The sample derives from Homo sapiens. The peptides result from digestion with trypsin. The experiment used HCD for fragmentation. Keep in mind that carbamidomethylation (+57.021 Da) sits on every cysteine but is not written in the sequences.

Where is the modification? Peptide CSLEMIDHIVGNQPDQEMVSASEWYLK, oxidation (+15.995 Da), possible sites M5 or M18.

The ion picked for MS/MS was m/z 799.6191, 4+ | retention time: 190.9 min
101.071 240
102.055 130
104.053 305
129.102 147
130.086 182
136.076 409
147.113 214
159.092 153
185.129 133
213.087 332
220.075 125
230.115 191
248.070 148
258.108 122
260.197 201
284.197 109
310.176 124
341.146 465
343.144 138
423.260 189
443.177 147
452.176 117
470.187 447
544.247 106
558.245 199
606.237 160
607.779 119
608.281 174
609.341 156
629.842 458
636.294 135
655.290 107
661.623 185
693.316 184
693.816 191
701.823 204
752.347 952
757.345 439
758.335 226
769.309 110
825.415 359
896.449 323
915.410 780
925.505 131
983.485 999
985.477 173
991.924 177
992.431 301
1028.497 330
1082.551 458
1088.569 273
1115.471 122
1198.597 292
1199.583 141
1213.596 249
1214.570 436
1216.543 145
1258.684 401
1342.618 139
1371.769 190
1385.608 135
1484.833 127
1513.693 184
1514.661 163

M5 bears the modification, and the peptide is CSLEM[Oxidation]IDHIVGNQPDQEMVSASEWYLK. The observation of b13++ at 757.345, y10+ at 1213.596 and b10+ at 1214.570 is consistent with M5 and inconsistent with M18.

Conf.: very strong
Fragment matches: y8+ at 983.485; internal QPD at 341.146; y9+ at 1082.551; internal PDQE at 470.187; b13++ at 757.345; b10+ at 1214.570; imm Y at 136.076; y6+ at 825.415; internal PD at 213.087; y7+ at 896.449; imm M at 104.053; b17++ M+1 at 992.431; y10+ at 1213.596; imm Q at 101.071; y1+ at 147.113; y2+ at 260.197; b9++ at 558.245; b12++ M+1 at 693.816; internal QE-CO at 230.115; y3+ at 423.260; b12++ at 693.316; b13+ at 1513.693; y1-NH3+ at 130.086; b17++ at 991.924; b10++ M+1 at 608.281; y4+ at 609.341; imm W at 159.092; b2+ at 248.070; y1-H2O+ at 129.102; y11+ at 1342.618; b3-H2O+ at 343.144; b11++ at 636.294; b12+ at 1385.608; imm E at 102.055; a2+ at 220.075; internal QE at 258.108; b9+ at 1115.471; b10++ at 607.779